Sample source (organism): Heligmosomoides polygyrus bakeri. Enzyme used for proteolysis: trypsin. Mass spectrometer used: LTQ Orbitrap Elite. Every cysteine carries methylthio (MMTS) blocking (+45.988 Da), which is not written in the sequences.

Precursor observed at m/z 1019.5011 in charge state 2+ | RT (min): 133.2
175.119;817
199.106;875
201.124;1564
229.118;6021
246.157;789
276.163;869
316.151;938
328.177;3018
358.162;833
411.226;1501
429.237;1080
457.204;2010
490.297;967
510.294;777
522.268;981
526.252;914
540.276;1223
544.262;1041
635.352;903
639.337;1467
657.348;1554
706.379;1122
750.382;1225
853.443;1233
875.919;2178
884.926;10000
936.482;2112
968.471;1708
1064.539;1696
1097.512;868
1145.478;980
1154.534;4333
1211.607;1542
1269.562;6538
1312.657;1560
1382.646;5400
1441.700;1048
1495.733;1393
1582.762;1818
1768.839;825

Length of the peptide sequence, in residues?
18 residues in total.

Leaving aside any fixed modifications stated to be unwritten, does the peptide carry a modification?
No, nothing to report.

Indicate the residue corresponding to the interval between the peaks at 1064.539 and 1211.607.
The gap amounts to 147.068; the matching residue is phenylalanine (F) at residue mass 147.068.

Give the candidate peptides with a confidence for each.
{"LGVPTEETFQSVDLFEAR": "highly likely, 90%"}

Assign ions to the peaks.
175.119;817 y1
199.106;875 ?
201.124;1564 ?
229.118;6021 ?
246.157;789 y2
276.163;869 ?
316.151;938 ?
328.177;3018 ?
358.162;833 ?
411.226;1501 ?
429.237;1080 ?
457.204;2010 ?
490.297;967 ?
510.294;777 ?
522.268;981 y4
526.252;914 ?
540.276;1223 ?
544.262;1041 ?
635.352;903 y5
639.337;1467 ?
657.348;1554 ?
706.379;1122 ?
750.382;1225 y6
853.443;1233 ?
875.919;2178 y15-H2O^2+
884.926;10000 y15^2+
936.482;2112 y8
968.471;1708 ?
1064.539;1696 y9
1097.512;868 ?
1145.478;980 ?
1154.534;4333 ?
1211.607;1542 y10
1269.562;6538 ?
1312.657;1560 y11
1382.646;5400 ?
1441.700;1048 y12
1495.733;1393 ?
1582.762;1818 ?
1768.839;825 y15

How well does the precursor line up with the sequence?
With a calculated m/z of 1019.5100, the error comes to -8.7 ppm.

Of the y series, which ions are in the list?
y1, y2, y4, y5, y6, y8, y9, y10, y11, y12 and y15.